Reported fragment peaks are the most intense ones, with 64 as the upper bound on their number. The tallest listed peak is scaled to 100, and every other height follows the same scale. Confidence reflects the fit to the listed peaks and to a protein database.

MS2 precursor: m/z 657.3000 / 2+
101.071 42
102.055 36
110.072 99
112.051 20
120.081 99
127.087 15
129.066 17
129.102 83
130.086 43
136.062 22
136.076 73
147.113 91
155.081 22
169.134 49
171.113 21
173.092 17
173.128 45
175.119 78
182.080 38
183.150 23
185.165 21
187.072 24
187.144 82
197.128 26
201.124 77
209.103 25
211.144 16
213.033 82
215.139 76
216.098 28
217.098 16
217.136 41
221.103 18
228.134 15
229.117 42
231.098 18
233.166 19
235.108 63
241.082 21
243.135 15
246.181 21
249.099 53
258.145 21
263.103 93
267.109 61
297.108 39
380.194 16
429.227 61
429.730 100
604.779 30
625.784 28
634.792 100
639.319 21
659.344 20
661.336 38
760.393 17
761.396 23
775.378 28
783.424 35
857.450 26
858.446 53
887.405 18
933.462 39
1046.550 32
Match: VEYM(+15.99)NPAC(+57.02)SVK
Match confidence: 0.99
Mods: oxidation on M4 and carbamidomethylation on C8
Elemental formula: C55H88N14O19S2
Theoretical neutral mass: 1312.5792 Da
Precursor error: +4.8 ppm
Source protein: Bifunctional L-3-cyanoalanine synthase/cysteine synthase (cysl-2, O45679)
Taxon: Caenorhabditis elegans
Order not shown by the fragments: V1-E2, Y3-M4, P6-S9
Annotated peaks: 147.113 (y1), 129.102 (y1-H2O), 201.124 (a2), 136.076 (imm(Y)), 130.086 (y1-NH3), 229.117 (b2), 661.336 (y6), 102.055 (imm(E)), 775.378 (y7), 246.181 (y2)

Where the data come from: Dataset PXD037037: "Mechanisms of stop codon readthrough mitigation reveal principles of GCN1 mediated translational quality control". The study's record names Caenorhabditis elegans and Homo sapiens. Proteins were subjected to digestion with trypsin. The instrument was Q Exactive HF, and the fragmentation method was HCD.